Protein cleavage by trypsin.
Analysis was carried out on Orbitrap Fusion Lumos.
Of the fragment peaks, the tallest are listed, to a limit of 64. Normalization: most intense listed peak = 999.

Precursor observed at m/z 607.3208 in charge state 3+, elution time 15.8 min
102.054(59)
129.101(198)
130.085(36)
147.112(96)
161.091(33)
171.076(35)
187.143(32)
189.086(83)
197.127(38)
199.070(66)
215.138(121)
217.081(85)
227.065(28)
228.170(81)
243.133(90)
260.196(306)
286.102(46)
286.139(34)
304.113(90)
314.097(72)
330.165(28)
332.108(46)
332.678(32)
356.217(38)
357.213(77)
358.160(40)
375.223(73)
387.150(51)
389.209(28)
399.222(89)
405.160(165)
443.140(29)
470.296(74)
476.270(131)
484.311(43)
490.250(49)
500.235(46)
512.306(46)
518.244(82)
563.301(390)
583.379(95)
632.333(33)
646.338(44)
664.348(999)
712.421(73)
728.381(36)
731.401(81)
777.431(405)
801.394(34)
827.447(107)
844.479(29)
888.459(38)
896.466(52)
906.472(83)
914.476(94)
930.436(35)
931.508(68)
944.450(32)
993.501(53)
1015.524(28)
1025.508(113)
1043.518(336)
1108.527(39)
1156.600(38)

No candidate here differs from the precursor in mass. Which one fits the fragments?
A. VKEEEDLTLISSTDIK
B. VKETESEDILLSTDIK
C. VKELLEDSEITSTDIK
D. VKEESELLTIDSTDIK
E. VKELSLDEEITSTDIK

Select C (VKELLEDSEITSTDIK).

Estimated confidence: 0.99
Annotation: 102.05: imm. E; 129.10: y1-H2O; 130.09: y1-NH3; 147.11: y1; 161.09: int TS-CO; 171.08: int TS-H2O; 187.14: int IT-CO; 189.09: int TS; 197.13: int IT-H2O; 199.07: int SE-H2O; 215.14: int IT; 217.08: int SE; 228.17: b2; 243.13: int EL; 260.20: y2; 286.10: int STD-H2O; 304.11: int STD; 314.10: int EDS-H2O; 330.17: int SEI; 332.11: int EDS; 332.68: y6++; 356.22: int ELL; 357.21: b3; 358.16: int LED; 375.22: y3; 405.16: int TSTD; 470.30: b4; 476.27: y4; 484.31: int KELL; 563.30: y5; 583.38: b5; 646.34: y6-H2O; 664.35: y6; 712.42: b6; 777.43: y7; 827.45: b7; 888.46: y8-H2O; 896.47: b8-H2O; 906.47: y8; 914.48: b8; 993.50: y9; 1015.52: a9; 1025.51: b9-H2O; 1043.52: b9; 1108.53: y10; 1156.60: b10